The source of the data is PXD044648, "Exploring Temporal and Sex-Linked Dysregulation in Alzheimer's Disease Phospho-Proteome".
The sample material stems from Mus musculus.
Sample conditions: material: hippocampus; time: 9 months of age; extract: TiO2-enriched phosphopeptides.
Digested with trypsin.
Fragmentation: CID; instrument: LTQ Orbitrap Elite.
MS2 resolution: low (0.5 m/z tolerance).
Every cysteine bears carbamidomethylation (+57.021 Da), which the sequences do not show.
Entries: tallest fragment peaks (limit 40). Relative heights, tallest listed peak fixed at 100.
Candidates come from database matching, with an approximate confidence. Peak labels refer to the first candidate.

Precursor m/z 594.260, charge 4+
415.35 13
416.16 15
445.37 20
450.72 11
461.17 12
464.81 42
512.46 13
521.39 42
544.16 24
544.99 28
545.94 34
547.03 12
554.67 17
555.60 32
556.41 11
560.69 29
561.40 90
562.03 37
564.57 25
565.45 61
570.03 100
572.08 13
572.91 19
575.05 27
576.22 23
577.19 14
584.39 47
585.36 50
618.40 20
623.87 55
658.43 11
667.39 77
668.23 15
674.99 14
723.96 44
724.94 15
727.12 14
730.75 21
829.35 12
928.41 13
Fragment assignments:
623.87,y_11++
667.39,y_12++ +S
445.37,y_12+++
723.96,y_13++ +L
829.35,b_7
415.35,b_7++
928.41,b_8 +V
464.81,b_8++
521.39,b_9++ +L
618.40,y_12-H3PO4++
674.99,y_13-H3PO4++
575.05,y_11-H3PO4++ or y_10++
570.03,prec-H3PO4++++
Top hit: SPERTEEVLSPDGS(ph)PSKS(ph)PSK
Match confidence: 45%
Also possible: SPERTEEVLSPDGS(ph)PSKSPS(ph)K (confidence 10%); SPERTEEVLSPDGS(ph)PS(ph)KSPSK (confidence 10%); SPERTEEVLSPDGSPS(ph)KS(ph)PSK (confidence 5%); other (confidence 30%)
Localization is not certain.
Neutral mass: 2373.011 Da